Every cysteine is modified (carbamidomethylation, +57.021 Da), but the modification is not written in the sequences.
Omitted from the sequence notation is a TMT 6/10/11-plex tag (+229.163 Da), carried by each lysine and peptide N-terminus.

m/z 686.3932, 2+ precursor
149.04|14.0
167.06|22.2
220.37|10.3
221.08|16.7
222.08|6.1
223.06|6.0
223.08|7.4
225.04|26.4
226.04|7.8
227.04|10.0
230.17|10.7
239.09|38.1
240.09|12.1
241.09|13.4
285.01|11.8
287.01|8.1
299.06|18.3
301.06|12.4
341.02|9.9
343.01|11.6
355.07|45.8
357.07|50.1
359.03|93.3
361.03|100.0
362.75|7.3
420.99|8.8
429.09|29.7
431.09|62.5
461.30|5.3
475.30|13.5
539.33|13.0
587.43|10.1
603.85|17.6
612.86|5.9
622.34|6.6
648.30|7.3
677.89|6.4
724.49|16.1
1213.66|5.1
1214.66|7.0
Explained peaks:
603.85  b6 2+
724.49  b2
475.30  b4 2+
539.33  b5 2+
230.17  tag ion
587.43  b1
648.30  y5
Top hit: KHPQQEF - moderate, 75%
Neutral mass: 1370.772 Da

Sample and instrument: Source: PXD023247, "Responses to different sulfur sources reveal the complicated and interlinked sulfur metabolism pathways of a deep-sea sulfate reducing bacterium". The material is from Oceanidesulfovibrio marinus. The sample: run type: fraction series; strain: CS1; material: cells. Proteolytic enzyme: trypsin. Run on Q Exactive Plus, fragmented with HCD.